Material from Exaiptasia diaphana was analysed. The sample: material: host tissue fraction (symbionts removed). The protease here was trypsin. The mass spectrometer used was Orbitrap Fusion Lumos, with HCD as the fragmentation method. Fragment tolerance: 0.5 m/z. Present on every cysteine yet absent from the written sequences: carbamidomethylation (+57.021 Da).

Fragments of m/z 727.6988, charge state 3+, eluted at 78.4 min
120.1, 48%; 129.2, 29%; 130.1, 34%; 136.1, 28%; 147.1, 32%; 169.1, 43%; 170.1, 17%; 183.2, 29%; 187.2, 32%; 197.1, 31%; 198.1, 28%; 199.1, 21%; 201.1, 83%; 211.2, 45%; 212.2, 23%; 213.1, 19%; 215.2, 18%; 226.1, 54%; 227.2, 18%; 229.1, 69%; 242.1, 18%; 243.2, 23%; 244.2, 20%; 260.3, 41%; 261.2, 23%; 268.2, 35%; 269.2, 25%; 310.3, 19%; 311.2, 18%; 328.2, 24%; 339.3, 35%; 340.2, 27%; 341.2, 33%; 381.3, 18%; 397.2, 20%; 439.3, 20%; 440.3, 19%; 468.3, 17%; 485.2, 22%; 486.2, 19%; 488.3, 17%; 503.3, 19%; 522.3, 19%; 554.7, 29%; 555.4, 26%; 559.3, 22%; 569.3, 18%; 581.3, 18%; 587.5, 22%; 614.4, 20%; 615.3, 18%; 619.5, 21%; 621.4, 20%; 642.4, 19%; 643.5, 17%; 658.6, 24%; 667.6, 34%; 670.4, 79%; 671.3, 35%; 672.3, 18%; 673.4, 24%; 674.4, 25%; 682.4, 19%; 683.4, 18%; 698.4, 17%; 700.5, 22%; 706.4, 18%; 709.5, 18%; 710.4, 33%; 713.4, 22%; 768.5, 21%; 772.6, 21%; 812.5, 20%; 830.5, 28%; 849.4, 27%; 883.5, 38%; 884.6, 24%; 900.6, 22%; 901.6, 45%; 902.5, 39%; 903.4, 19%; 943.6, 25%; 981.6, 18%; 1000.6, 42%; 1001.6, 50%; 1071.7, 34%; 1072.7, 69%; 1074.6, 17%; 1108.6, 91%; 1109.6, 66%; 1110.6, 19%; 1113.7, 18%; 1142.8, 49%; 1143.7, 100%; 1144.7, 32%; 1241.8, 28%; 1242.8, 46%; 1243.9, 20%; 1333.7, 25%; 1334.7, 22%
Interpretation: DLVSFGGTAPQPQDFVFDLK (confident, 99%)
Elemental formula: C101H149N23O31
Calculated mass: 2180.0790 Da
Mass error: -2.0 ppm
Explained intensity: 27%
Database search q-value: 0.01
Protein's organism: Exaiptasia diaphana
Termini: one end was not made by the enzyme
Identified fragments: 120.1 is imm(F), 129.2 is y1-H2O, 147.1 is y1, 201.1 is a2, 229.1 is b2, 242.1 is y2-H2O, 243.2 is y2-NH3, 260.3 is y2, 310.3 is b3-H2O or b6++, 328.2 is b3, 397.2 is b4-H2O, 522.3 is y4, 621.4 is y5, 667.6 is y11++, 768.5 is y6, 830.5 is b16++ or b9-H2O, 883.5 is y7, 884.6 is y7 isotope, 1108.6 is y9, 1109.6 is y9 isotope, 1333.7 is y11, 1334.7 is y11 isotope